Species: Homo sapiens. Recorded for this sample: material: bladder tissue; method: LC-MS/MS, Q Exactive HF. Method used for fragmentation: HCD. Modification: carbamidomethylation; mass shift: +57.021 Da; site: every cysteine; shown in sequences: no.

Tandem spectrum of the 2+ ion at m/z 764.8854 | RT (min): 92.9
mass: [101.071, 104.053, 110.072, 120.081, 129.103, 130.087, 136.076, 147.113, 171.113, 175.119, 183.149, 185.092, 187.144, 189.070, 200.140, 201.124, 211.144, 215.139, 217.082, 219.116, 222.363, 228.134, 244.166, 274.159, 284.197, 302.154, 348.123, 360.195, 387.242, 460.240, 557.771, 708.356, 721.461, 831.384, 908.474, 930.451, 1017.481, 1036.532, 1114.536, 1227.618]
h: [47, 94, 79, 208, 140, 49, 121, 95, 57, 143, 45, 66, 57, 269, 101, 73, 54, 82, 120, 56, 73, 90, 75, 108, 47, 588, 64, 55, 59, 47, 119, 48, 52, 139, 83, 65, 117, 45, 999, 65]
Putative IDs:
1) MGILPSVTMYNFR 99%
Modifications: none
Calculated mass: 1527.7578 Da
Precursor error: -1.0 ppm
Matched intensity: 69%
Bonds covered: 7 of 12
Species: Homo sapiens
Peak labels:
- y1, 175.12
- y6, 831.38
- y7, 930.45
- y8, 1017.48
- y9, 1114.54
- y9^2+, 557.77
- y10, 1227.62
- b2, 189.07
- b3, 302.15
- a3, 274.16
- internal-GI, 171.11
- internal-LP-28, 183.15
- internal-PS, 185.09
- internal-VT, 201.12
- internal-LP, 211.14
- internal-GIL, 284.20
- Imm-M, 104.05
- Imm-F, 120.08
- Imm-Y, 136.08